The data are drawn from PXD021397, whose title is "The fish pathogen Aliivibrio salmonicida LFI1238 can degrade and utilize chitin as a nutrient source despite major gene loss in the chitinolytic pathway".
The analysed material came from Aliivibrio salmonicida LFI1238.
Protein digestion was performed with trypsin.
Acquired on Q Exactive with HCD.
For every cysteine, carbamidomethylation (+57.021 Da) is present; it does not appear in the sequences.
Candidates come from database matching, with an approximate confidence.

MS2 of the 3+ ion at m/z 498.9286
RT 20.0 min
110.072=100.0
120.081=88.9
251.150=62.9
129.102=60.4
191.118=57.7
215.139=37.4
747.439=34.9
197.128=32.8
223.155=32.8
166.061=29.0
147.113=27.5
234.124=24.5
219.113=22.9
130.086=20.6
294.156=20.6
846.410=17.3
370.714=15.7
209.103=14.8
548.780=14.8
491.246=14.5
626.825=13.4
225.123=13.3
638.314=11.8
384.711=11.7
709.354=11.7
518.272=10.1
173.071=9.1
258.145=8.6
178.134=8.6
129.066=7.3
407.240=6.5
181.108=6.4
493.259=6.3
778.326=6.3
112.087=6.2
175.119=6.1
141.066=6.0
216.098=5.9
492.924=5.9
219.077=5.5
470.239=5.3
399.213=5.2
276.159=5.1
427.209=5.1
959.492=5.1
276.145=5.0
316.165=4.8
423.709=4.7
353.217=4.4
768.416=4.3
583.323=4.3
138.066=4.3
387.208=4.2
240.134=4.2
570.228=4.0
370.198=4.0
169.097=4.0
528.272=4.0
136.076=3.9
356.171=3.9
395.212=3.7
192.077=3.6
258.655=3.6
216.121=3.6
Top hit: ELGVHIHAFSQEK
Estimated confidence: firm
Runners-up: none in contention
Modified residues: none; Protein match: Phosphatase (yidA, B6EQW3); Location: 101-113; Organism: Aliivibrio salmonicida; Observed mass: 1493.764 Da; Residues whose order the peaks leave open: E1-L2, S10-Q11
Matched peaks: immonium H at 110.072 | immonium F at 120.081 | y1-H2O at 129.102 | y1-NH3 at 130.086 | y1 at 147.113 | internal-HA-CO at 181.108 | internal-AF-CO at 191.118 | internal-HA at 209.103 | a2 at 215.139 | internal-SQ at 216.098 | internal-AF at 219.113 | internal-HI-CO at 223.155 | b2-H2O at 225.123 | internal-HI at 251.150 | y2-H2O at 258.145 | y2 at 276.159 | internal-GVH at 294.156 | internal-HAF at 356.171 | b7-H2O^2 at 384.711 | y10^3 at 399.213 | internal-LGVH at 407.240 | y7^2 at 423.709 | y4 at 491.246 | prec-H2O^3 at 492.924 | prec-H2O^3 13C at 493.259 | b5-H2O at 518.272 | y9^2 at 548.780 | y11^2 at 626.825 | y5 at 638.314 | y6 at 709.354 | b7-H2O at 768.416 | y7 at 846.410 | y8 at 959.492